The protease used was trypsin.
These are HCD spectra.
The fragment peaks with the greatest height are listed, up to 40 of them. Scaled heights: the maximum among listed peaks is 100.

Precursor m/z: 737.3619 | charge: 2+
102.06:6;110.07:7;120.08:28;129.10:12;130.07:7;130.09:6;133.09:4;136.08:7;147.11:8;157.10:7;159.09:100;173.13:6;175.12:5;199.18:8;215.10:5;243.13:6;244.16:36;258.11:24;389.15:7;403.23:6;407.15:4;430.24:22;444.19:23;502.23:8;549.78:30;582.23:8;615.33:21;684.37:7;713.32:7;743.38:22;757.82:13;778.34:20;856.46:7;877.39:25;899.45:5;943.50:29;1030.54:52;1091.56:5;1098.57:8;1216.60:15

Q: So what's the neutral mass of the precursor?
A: 1472.709 Da, which is the difference m/z − 1.00728 multiplied by 2.

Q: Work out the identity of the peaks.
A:
y1: 147.11
y2: 244.16
y3: 430.24
y5: 615.33
y6: 743.38
y7: 856.46
y8: 943.50
y9: 1030.54
y10: 1216.60
b2: 258.11
b3: 444.19
y1-H2O: 129.10
y1-NH3: 130.09
b6-H2O: 713.32
immonium W: 159.09

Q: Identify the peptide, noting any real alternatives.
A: {"(carb)-DVWSSIQGQWPK": "99%"}

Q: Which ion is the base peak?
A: The peak at m/z 159.09 is the ion immonium W, which here means the immonium ion of tryptophan.

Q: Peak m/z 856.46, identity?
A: That's y7 at m/z 856.46, in other words the last 7 residues (IQGQWPK), charge 1+.